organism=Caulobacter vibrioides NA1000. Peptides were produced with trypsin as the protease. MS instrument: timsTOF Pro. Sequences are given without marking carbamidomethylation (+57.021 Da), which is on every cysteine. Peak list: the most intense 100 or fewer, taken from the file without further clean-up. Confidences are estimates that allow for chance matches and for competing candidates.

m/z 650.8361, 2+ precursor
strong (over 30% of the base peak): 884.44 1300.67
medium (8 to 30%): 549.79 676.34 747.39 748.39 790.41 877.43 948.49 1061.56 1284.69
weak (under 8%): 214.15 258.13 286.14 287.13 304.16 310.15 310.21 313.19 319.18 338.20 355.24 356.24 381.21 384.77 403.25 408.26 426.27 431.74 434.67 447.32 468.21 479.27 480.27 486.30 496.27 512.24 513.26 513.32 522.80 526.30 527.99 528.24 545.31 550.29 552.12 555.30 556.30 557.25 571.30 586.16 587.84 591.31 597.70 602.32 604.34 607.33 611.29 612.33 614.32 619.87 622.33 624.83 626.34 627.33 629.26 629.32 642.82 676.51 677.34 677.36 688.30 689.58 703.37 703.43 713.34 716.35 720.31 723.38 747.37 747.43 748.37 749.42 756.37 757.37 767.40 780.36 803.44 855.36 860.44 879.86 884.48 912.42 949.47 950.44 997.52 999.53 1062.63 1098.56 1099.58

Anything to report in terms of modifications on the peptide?
None to report.

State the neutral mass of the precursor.
From (m/z − 1.00728) × 2 we get 1299.658 Da.

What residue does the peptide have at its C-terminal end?
Residue: arginine (R).

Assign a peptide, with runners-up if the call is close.
TTTLHAMAAVER, 99%

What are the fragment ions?
286.14	b3-H2O+
287.13	y2-NH3+
304.16	y2+
545.31	y5+
549.79	y10++
591.31	y11-H2O++
676.34	y6+
677.34	y6+ M+1
747.39	y7+
748.39	y7+ M+1
756.37	b7+
884.44	y8+
997.52	b10+
1098.56	y10+
1300.67	precursor+

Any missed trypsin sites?
No.

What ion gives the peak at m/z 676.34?
m/z 676.34, ion y6+, the last 6 residues (MAAVER), charge 1+.

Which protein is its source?
Aspartate racemase (CCNA_03387, A0A0H3CBG5), residues 219 to 230.

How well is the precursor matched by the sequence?
Expected m/z 650.8375; deviation -2.2 ppm.